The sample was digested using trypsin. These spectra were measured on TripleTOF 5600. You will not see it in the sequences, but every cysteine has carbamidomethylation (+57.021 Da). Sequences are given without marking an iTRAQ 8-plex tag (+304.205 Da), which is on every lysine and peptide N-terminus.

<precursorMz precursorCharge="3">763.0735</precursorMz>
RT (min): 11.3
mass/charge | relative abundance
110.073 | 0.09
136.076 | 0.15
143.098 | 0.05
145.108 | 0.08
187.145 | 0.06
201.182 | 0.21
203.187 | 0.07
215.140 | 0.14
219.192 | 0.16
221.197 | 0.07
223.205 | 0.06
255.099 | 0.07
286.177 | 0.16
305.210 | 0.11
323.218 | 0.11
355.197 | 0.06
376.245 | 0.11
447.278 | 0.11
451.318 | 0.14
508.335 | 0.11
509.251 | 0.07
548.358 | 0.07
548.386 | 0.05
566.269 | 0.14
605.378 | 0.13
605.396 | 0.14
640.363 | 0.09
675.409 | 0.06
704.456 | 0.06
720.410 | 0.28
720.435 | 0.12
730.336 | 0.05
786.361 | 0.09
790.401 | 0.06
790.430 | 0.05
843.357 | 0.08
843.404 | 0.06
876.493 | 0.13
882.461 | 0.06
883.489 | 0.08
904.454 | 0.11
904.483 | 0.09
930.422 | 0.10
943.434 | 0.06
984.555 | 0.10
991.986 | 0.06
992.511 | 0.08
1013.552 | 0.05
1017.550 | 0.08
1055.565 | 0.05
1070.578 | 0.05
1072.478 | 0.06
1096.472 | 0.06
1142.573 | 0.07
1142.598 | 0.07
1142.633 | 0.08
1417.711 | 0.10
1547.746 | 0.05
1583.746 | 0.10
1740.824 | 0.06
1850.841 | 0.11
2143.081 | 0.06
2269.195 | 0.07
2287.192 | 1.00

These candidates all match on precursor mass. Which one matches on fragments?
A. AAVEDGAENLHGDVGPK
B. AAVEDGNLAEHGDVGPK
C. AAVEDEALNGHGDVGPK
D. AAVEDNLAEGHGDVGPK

D

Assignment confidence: confident, 99%
Peak identities:
451.318 y1
548.358 y2
605.396 y3
704.456 y4
876.493 y6
1013.552 y7
1070.578 y8
376.245 b1
447.278 b2
675.409 b4
790.430 b5
904.454 b6
1017.550 b7
1583.746 b13
2287.192 p
110.073 H immonium
305.210 whole tag